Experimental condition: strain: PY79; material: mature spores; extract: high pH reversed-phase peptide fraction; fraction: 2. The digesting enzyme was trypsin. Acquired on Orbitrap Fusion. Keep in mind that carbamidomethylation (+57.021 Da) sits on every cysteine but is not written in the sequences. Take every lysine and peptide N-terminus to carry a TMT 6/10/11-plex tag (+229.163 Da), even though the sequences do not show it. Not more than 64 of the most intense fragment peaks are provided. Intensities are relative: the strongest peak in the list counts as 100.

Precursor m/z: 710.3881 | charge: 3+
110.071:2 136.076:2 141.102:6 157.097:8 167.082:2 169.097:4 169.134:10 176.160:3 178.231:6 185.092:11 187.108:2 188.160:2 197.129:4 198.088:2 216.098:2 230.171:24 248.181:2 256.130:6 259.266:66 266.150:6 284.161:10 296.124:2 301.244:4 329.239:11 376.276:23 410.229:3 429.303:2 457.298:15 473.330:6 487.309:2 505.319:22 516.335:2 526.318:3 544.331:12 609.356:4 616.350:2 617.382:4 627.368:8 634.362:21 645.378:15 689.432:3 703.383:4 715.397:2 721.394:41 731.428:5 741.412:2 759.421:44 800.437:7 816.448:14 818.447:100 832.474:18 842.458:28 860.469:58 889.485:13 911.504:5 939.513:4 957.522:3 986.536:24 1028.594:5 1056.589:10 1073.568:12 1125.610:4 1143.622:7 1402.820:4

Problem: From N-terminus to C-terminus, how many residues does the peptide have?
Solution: Length: 16 residues.

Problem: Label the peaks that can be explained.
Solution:
376.276  y1 +K
505.319  y2 +E
634.362  y3 +E
721.394  y4 +S
818.447  y5 +P
889.485  y6 +A
986.536  y7 +P
1073.568  y8 +S
329.239  b1 +V
457.298  b2 +Q
544.331  b3 +S
645.378  b4 +T
759.421  b5 +N
860.469  b6 +T
957.522  b7 +P
1056.589  b8 +V
1143.622  b9 +S
487.309  y2-H2O
616.350  y3-H2O
703.383  y4-H2O
800.437  y5-H2O
526.318  b3-H2O
627.368  b4-H2O
741.412  b5-H2O
842.458  b6-H2O
939.513  b7-H2O
1125.610  b9-H2O
301.244  a1
429.303  a2
516.335  a3
617.382  a4
731.428  a5
832.474  a6
1028.594  a8
141.102  PA-CO internal
157.097  SP-CO internal
167.082  SP-H2O internal
169.097  PA internal
169.134  PV-CO internal
185.092  SP internal
187.108  VS internal
197.129  PV internal
198.088  QS-H2O internal
216.098  QS internal
256.130  SPA internal
266.150  PAP internal
284.161  PVS internal
230.171  whole tag

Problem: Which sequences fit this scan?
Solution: VQSTNTPVSPAPSEEK (confident)

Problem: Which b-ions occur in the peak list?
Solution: b1, b2, b3, b4, b5, b6, b7, b8 and b9.

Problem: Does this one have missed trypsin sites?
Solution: The peptide contains none.

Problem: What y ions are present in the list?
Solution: y1, y2, y3, y4, y5, y6, y7 and y8.

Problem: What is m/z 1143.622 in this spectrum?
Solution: Ion: b9. m/z: 1143.622. Corresponds to the first 9 residues (VQSTNTPVS), charge 1+.